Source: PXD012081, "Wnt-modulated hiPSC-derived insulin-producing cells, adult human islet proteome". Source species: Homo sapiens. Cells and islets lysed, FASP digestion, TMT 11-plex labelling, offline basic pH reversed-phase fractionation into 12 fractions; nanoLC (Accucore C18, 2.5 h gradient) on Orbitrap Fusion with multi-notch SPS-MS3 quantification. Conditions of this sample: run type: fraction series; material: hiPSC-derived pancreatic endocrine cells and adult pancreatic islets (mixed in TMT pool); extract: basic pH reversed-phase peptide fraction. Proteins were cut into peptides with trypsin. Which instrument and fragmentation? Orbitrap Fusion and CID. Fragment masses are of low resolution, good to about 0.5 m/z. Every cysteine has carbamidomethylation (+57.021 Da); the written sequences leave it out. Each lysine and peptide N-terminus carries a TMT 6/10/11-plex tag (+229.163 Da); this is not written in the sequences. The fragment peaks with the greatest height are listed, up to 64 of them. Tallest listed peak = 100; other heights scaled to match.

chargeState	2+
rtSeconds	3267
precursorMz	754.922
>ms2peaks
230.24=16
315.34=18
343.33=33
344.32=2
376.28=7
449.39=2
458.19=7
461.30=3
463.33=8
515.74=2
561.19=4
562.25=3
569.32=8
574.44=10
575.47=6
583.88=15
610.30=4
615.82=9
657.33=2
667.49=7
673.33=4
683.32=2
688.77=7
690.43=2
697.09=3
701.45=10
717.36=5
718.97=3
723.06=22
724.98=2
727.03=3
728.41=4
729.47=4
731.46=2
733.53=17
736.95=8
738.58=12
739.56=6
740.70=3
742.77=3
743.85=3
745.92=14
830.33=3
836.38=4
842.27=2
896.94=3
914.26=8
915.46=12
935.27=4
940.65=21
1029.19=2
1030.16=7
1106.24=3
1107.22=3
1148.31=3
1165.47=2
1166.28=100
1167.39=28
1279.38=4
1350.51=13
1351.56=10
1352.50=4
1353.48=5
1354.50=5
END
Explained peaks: y1+ +K at 376.28, y2+ +S at 463.33, y3+ +F at 610.30, y4+ +G at 667.49, y7+ +GES at 940.65, y9+ +PE at 1166.28, y9++ at 583.88, b1+ +I at 343.33, b3+ +PE at 569.32, a1+ at 315.34, p-H2O++ at 745.92, y9+ M+1 at 1167.39
Peptide candidates:
1) IPEGESGFSK	99%
Chemical formula: C62[13C]8H111N13[15N]2O21
Calculated monoisotopic mass: 1507.8288 Da
Share of listed intensity explained: 47%
Organism: Homo sapiens
Measured neutral mass: 1507.829 Da
Order not shown by the fragments: P2-E3, G4-S6